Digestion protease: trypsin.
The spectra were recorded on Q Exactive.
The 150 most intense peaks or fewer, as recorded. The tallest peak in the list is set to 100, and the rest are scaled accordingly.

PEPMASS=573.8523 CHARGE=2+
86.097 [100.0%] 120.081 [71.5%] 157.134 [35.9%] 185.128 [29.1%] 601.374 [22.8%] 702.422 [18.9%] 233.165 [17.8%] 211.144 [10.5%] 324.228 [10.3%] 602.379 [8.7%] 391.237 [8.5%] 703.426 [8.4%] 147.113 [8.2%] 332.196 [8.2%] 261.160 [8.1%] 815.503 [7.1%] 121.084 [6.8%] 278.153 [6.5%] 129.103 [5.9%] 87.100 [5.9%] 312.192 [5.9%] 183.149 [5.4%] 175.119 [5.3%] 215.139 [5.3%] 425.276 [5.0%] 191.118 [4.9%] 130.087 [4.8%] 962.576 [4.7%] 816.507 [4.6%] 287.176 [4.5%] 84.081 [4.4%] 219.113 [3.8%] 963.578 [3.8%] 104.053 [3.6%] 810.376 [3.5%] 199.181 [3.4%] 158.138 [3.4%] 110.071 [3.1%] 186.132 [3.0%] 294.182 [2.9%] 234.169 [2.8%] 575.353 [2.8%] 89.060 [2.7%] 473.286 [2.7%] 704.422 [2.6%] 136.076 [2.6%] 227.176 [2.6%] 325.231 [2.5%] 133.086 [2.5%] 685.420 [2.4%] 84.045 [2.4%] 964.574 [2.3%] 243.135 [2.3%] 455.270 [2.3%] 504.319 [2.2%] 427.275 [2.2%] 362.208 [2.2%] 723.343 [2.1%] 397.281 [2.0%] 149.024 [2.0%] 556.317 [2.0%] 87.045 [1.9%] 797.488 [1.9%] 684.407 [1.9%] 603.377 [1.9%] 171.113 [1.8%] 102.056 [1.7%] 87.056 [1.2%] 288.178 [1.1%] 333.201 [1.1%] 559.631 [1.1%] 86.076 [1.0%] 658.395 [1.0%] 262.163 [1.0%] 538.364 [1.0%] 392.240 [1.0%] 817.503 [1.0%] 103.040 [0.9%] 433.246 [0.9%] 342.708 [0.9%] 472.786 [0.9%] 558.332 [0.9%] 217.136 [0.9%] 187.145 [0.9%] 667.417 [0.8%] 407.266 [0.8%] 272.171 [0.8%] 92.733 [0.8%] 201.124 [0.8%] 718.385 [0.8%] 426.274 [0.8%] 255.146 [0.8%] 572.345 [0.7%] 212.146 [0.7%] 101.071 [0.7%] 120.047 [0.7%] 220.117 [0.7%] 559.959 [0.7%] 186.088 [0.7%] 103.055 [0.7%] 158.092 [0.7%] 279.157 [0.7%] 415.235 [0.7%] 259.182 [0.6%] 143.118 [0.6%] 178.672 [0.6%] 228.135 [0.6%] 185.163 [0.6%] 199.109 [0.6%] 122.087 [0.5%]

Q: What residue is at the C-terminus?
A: Lysine (K).

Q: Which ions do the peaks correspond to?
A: 84.081 [immonium K-NH3], 86.097 [immonium L/I], 87.100 [immonium L/I 13C], 104.053 [immonium M], 120.081 [immonium F], 121.084 [immonium F 13C], 122.087 [immonium F 13C2], 129.103 [y(1)-H2O], 130.087 [y(1)-NH3], 147.113 [y(1)], 157.134 [a(2)], 158.138 [a(2) 13C], 171.113 [internal-TP-CO], 183.149 [internal-PL-CO], 185.128 [b(2)], 186.132 [b(2) 13C], 187.145 [internal-LT-CO], 191.118 [internal-AF-CO], 199.109 [internal-TP], 199.181 [internal-LL-CO], 211.144 [internal-PL], 212.146 [internal-PL 13C], 215.139 [internal-LT], 219.113 [internal-AF], 220.117 [internal-AF 13C], 227.176 [internal-LL], 233.165 [internal-FL-CO], 234.169 [internal-FL-CO 13C], 261.160 [internal-FL], 262.163 [internal-FL 13C], 278.153 [y(2)], 279.157 [y(2) 13C], 294.182 [internal-LTP-H2O], 312.192 [internal-LTP], 324.228 [internal-PLL], 325.231 [internal-PLL 13C], 332.196 [b(3)], 333.201 [b(3) 13C], 342.708 [y(6)-H2O^2+], 362.208 [internal-FLT], 391.237 [y(3)], 392.240 [y(3) 13C], 425.276 [internal-LTPL], 427.275 [b(4)-H2O], 433.246 [internal-AFLT], 455.270 [internal-PLLM], 472.786 [y(8)-H2O^2+], 504.319 [y(4)], 601.374 [y(5)], 602.379 [y(5) 13C], 603.377 [y(5) 13C2], 684.407 [y(6)-H2O], 702.422 [y(6)], 703.426 [y(6) 13C], 797.488 [y(7)-H2O], 815.503 [y(7)], 816.507 [y(7) 13C], 817.503 [y(7) 13C2], 962.576 [y(8)], 963.578 [y(8) 13C], 964.574 [y(8) 13C2]

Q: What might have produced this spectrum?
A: LAFLTPLLMK
Confidence: almost certain
Close rivals: none

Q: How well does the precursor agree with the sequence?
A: Using the theoretical m/z of 573.8514, one obtains an error of +1.6 ppm.

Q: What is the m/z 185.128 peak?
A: That peak, m/z 185.128, is b(2): the first 2 residues (LA), charge 1+.

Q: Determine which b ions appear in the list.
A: b2 and b3.